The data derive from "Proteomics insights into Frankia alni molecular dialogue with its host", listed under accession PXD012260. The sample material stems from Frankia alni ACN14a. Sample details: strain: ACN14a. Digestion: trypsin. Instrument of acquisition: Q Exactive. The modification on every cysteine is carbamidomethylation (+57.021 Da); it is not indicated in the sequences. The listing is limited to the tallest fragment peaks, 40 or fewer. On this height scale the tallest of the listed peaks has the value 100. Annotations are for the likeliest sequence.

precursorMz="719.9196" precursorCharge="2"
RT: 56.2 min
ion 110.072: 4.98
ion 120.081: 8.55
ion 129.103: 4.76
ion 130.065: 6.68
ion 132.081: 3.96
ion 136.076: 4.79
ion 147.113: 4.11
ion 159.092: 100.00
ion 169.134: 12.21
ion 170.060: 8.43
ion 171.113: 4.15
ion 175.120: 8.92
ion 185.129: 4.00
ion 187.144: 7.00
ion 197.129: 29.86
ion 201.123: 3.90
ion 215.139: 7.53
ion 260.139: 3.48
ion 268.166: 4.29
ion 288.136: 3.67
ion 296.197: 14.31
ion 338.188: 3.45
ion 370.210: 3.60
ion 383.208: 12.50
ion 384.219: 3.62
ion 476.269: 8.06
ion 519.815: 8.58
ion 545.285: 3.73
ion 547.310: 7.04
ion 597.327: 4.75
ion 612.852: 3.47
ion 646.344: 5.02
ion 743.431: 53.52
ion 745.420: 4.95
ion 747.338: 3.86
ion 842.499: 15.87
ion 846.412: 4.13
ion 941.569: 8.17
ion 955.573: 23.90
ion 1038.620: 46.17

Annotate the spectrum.
159.092: immonium W | 743.431: y(7)+ | 1038.620: y(10)+ | 197.129: b(2)-H2O+ | 842.499: y(8)+ | 296.197: int(PVV) | 383.208: b(3)-H2O+ | 519.815: y(10)++ | 941.569: y(9)+ | 476.269: y(4)+ | 215.139: b(2)+ | 547.310: y(5)+ | 187.144: a(2)+ | 129.103: y(1)-H2O+ | 597.327: int(PVASLE) | 268.166: int(PVA) | 171.113: int(VA) | 147.113: y(1)+ | 201.123: int(SL) | 288.136: int(TW) | 260.139: int(TW-CO) | 612.852: y(11)++

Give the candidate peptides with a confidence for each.
* ITWPVVPVASLEK (99%)